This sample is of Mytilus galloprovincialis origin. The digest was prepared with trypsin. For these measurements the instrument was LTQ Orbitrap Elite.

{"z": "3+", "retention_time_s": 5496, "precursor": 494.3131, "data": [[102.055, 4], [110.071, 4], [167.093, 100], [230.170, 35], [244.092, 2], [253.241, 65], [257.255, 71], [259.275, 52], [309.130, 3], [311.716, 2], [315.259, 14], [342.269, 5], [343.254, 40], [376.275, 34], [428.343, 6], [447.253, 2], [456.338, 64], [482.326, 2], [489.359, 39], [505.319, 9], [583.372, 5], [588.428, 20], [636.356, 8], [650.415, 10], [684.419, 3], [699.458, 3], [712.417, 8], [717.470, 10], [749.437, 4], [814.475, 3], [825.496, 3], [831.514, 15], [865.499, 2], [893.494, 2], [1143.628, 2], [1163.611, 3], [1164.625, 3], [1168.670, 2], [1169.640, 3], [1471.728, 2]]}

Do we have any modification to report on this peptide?
Yes. Mods: a TMT 6/10/11-plex tag on the N-terminus, carbamidomethylation on H3 and a TMT 6/10/11-plex tag on K8.

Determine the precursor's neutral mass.
With 1.00728 as the proton mass, (m/z − 1.00728) × 3 = 1479.917 Da.

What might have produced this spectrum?
[TMT6plex]-ILH[Carbamidomethyl]NEVLK[TMT6plex]
Reliability: fairly high
Runners-up: none in contention

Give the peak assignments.
376.275 [y1], 489.359 [y2], 588.428 [y3], 717.470 [y4], 831.514 [y5], 343.254 [b1], 456.338 [b2], 650.415 [b3], 447.253 [b5 2+], 699.458 [y4-H2O], 315.259 [a1], 428.343 [a2], 102.055 [imm(E)], 110.071 [imm(H)], 230.170 [tag ion]

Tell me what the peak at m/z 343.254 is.
The ion b1 accounts for m/z 343.254: the first residue (I), charge 1+.

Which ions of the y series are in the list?
y1, y2, y3, y4 and y5.

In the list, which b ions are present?
b1, b2, b3 and b5.

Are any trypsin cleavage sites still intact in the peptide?
None.